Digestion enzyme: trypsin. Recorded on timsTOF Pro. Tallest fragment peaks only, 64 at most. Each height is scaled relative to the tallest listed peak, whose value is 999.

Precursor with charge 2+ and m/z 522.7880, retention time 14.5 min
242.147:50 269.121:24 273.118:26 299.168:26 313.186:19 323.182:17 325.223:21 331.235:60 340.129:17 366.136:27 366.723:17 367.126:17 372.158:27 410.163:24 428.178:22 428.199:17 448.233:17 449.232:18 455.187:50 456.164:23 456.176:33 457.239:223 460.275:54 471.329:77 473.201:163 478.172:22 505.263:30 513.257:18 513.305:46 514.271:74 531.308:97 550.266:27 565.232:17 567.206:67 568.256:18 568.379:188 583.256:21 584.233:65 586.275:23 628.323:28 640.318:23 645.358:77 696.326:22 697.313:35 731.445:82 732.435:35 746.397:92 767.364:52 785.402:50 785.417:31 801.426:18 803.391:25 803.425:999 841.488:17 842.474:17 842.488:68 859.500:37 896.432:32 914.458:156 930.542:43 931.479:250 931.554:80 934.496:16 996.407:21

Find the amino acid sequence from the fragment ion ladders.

For precursor m/z 522.7880 and charge 2+: neutral mass 1043.561 Da.

y-ion ladder, read starting at the C-terminus, from H2O plus a proton (19.018):
y(n) 331.235: +312.217 = perhaps R + R
y(n) 460.275: +129.040 = E
y(n) 531.308: +71.033 = A
y(n) 645.358: +114.050 = N
y(n) 746.397: +101.039 = T
y(n) 803.425: +57.028 = G
y(n) 931.479: +128.054 = Q
From the last y ion to the intact peptide (MH+): 113.09 = L/I

b-ion ladder, read starting at the N-terminus, from a single proton (1.007):
b2 242.147: +241.140 = possibly L/I + Q (order not shown)
b3 299.168: +57.021 = G
b5 514.271: +215.103 = possibly N + T, or Q + S (order not shown)

Sequence with mass gaps: LQGTNAE[312.217]. Each L may be isoleucine.

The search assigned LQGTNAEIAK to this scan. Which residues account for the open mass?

- IAK: calculated 312.216, observed 312.217
The peptide's calculated mass is 1043.561 Da.

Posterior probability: 0.99
Labelled peaks: 242.15 is b2, 273.12 is int(GTN), 299.17 is b3, 323.18 is y6^2+, 331.24 is y3, 457.24 is y9-H2O^2+, 460.28 is y4, 513.31 is y5-H2O, 514.27 is b5, 531.31 is y5, 628.32 is y6-NH3, 645.36 is y6, 696.33 is b7-H2O, 697.31 is b7-NH3, 746.40 is y7, 785.42 is y8-H2O, 803.43 is y8, 914.46 is y9-NH3, 931.48 is y9